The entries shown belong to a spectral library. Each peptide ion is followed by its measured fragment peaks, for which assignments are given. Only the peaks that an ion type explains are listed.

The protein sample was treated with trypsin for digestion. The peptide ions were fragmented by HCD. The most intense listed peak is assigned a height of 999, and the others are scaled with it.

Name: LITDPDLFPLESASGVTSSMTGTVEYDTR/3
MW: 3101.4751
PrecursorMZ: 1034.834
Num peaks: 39
175.119 105 y1
183.149 81 internal PL-CO
199.180 455 a2
211.144 93 internal PL
213.087 169 internal DP
227.175 288 b2
276.167 958 y2
326.170 265 internal PDL
328.224 87 b3
340.187 253 internal PLE
391.194 119 y3
427.220 126 internal ITDP
441.198 49 internal DPDL
443.247 154 b4
473.240 155 internal PDLF
498.255 79 internal PLESA
554.258 357 y4
637.318 49 b6-H2O
655.332 82 b6
683.296 412 y5
768.414 328 b7
883.414 279 y7
897.472 115 b8-H2O
915.483 659 b8
922.435 83 y8-H2O
940.436 938 y8
1023.472 160 y9-H2O
1041.486 999 y9
1125.620 140 b10
1154.514 90 y10-H2O
1172.523 403 y10
1254.660 104 b11
1259.562 412 y11
1346.591 515 y12
1447.640 624 y13
1556.792 98 b15
1603.717 119 y15
1690.758 82 y16
1691.753 94 y16 13C
ID confidence: confident, 99%

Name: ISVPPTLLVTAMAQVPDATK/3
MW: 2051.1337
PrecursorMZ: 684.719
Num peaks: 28
147.112 92 y1
169.097 80 internal SV-H2O
173.092 88 internal TA
173.129 64 a2
183.113 92 b2-H2O
187.109 46 internal SV
197.129 52 internal VP
201.123 221 b2
248.160 74 y2
282.180 158 b3-H2O
284.124 74 internal PDA
319.197 155 y3
409.244 103 internal PPTL
434.227 49 y4
440.214 77 internal QVPD
522.329 176 internal PPTLL
531.276 999 y5
621.399 161 internal PPTLLV
630.347 233 y6
690.416 80 b7-H2O
708.429 176 b7
741.375 86 y7-NH3
758.405 59 y7
803.505 81 b8-H2O
829.441 327 y8
960.482 168 y9
1031.528 87 y10
1132.573 77 y11
ID confidence: confident, 99%

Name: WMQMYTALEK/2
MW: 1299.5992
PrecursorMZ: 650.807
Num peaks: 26
147.113 219 y1
159.092 999 immonium W
232.111 31 internal MQ-CO
258.145 200 y2-H2O
260.107 177 internal MQ
276.155 213 y2
286.177 30 internal TAL
290.131 660 a2
336.156 36 internal YTA
389.239 260 y3
415.218 68 internal TALE
423.169 39 internal QMY
429.162 77 b3-NH3
446.185 124 b3
460.278 322 y4
483.242 137 y8-H2O++
524.215 33 internal QMYT
561.323 401 y5
724.389 633 y6
824.313 36 b6-NH3
855.428 441 y7
965.473 151 y8-H2O
966.465 381 y8-NH3
983.486 591 y8
1008.433 70 b8-NH3
1114.525 307 y9
ID confidence: confident, 99%